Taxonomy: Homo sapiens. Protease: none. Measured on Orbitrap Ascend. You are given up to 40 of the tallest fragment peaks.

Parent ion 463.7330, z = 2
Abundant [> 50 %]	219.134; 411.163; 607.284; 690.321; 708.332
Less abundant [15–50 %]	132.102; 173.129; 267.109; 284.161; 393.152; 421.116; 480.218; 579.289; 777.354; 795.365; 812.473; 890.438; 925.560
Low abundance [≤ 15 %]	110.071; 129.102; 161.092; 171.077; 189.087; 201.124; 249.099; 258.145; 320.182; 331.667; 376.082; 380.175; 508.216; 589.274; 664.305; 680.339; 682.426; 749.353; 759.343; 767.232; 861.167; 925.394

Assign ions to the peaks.
132.102  y(1) +I
219.134  y(2) +S
320.182  y(3) +T
267.109  b(2) +HE
411.163  b(4) +GS
508.216  b(5) +P
607.284  b(6) +V
708.332  b(7) +T
795.365  b(8) +S
201.124  y(2)-H2O
249.099  b(2)-H2O
393.152  b(4)-H2O
589.274  b(6)-H2O
690.321  b(7)-H2O
777.354  b(8)-H2O
480.218  a(5)
579.289  a(6)
680.339  a(7)
161.092  int. TS-CO
171.077  int. TS-H2O
189.087  int. TS
284.161  int. SPV
110.071  immonium H

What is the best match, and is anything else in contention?
HEGSPVTSI
Match confidence: 99%

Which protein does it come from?
WD repeat-containing protein 13 (WDR13, Q9H1Z4), residues 349 to 357.